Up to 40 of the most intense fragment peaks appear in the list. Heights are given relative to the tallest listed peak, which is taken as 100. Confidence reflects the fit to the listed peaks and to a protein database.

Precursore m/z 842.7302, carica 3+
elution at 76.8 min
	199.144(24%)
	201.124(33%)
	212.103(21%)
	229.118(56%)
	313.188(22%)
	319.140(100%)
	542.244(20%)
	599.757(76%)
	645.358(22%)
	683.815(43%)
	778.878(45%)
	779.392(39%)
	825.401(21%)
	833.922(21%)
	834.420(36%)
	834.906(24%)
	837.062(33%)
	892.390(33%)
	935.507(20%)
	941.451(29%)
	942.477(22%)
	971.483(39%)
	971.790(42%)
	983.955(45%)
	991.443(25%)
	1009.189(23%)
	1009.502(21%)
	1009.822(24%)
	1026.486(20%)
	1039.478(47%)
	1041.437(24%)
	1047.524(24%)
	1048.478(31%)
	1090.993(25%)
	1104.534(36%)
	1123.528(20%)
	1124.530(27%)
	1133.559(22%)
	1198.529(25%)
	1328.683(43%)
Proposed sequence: no reliable match

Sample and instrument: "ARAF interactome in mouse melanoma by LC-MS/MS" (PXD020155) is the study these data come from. Sampled organism(s): Mus musculus. Conditions of this sample: strain: NRAS-mutated mouse melanoma cells; material: cultured melanoma cells; medium: HAM F-12 with 10% fetal bovine serum; extract: anti-ARAF immunoprecipitation, on-bead tryptic digest. Proteins were subjected to digestion with trypsin. How were the spectra acquired? On Q Exactive HF-X, using HCD.